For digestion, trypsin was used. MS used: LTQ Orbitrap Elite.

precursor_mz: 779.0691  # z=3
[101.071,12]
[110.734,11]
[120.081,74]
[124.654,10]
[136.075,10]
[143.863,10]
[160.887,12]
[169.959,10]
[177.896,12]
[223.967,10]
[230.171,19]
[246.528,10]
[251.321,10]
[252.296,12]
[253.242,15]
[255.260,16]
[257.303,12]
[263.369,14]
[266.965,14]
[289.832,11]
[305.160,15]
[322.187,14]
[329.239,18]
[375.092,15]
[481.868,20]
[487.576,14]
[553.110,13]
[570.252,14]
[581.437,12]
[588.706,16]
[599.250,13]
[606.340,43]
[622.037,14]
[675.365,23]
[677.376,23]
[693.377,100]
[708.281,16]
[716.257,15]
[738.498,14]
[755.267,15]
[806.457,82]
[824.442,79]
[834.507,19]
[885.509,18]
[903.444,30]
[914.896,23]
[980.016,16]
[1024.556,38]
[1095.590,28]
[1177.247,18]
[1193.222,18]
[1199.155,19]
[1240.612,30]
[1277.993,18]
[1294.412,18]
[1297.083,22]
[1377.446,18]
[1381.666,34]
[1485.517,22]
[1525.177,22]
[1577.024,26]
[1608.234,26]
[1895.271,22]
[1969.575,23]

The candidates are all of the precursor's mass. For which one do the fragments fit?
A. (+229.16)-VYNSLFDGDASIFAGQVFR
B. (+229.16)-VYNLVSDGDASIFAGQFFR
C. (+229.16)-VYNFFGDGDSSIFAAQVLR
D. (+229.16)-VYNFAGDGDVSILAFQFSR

Candidate A. Looking at matched b and y ions, we get 10 for A, 3 for B, 2 for C and 3 for D.

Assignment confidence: 99%
Interpreted peaks: imm. Q = 101.071; imm. F = 120.081; imm. Y = 136.075; intact tag = 230.171; y2-NH3 = 305.160; y2 = 322.187; b1 = 329.239; b3 = 606.340; b4-H2O = 675.365; y6 = 677.376; b4 = 693.377; b5 = 806.457; y7 = 824.442; y9 = 1024.556; y10 = 1095.590; b9 = 1240.612; b11-NH3 = 1381.666